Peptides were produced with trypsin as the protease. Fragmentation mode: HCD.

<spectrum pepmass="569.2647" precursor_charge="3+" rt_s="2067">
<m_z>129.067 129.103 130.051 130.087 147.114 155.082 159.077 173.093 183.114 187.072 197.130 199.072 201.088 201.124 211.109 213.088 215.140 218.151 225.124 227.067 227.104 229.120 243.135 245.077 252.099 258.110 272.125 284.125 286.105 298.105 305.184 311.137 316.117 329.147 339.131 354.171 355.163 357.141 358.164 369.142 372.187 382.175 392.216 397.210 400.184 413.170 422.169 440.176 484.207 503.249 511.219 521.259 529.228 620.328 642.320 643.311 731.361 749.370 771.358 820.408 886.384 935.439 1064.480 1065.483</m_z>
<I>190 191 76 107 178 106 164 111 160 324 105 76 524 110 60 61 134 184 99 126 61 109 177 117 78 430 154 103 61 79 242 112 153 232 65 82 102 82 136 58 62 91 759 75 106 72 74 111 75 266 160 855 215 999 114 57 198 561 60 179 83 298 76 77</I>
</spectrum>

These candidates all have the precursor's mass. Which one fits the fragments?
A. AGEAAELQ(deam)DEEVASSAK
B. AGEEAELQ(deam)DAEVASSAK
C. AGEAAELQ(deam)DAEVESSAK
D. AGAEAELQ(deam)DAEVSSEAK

Choice C, AGEAAELQ(deam)DAEVESSAK.

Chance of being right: 99%
Assignments: {"b2": 129.067, "y1-H2O": 129.103, "y1-NH3": 130.087, "y1": 147.114, "int(SA)": 159.077, "int(EA-CO)": 173.093, "int(GE)": 187.072, "int(EA)": 201.088, "y2-NH3": 201.124, "int(EV-H2O)": 211.109, "int(EL-CO)": 215.140, "y2": 218.151, "int(EL-H2O)": 225.124, "int(EV)": 229.120, "int(EL)": 243.135, "int(Q(deam)D)": 245.077, "b3": 258.110, "int(EAA)": 272.125, "y3": 305.184, "b4-H2O": 311.137, "int(Q(deam)DA)": 316.117, "b4": 329.147, "int(LQ(deam)D)": 358.164, "a5": 372.187, "b5-H2O": 382.175, "y4": 392.216, "b5": 400.184, "y5-H2O": 503.249, "b6-H2O": 511.219, "y5": 521.259, "b6": 529.228, "y6": 620.328, "y7-H2O": 731.361, "y7": 749.370, "b8": 771.358, "y8": 820.408, "b9": 886.384, "y9": 935.439, "y10": 1064.480, "y10 M+1": 1065.483}